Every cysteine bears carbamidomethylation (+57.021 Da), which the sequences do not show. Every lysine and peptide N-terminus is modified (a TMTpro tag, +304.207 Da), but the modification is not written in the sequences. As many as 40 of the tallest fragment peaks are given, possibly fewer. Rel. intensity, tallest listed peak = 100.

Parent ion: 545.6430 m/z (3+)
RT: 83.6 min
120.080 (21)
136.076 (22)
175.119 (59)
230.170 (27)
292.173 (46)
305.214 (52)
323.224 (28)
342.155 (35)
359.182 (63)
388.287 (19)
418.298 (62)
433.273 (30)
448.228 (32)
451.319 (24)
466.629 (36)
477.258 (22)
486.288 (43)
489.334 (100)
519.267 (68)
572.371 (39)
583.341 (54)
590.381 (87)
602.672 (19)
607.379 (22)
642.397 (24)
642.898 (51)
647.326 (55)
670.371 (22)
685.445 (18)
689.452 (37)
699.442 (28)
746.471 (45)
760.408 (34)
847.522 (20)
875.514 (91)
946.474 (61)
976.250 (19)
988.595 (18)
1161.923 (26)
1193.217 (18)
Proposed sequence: LATVGELQAAW[Oxidation]R
Confidence: likely
Close rivals: nothing close
Labelled peaks: b2 (489.334), b6 (875.514), b3 (590.381), y4 (519.267), y2-H2O (359.182), b1 (418.298), y8 (946.474), y1 (175.119), y5 (647.326), cleaved tag (305.214), b5 (746.471), b3-H2O (572.371), b4 (689.452), y6 (760.408), y3 (448.228), a6 (847.522), b7 (988.595)

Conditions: Taxon: Homo sapiens. The sample was digested using trypsin. Fragmentation by HCD; spectra measured on Orbitrap Exploris 480.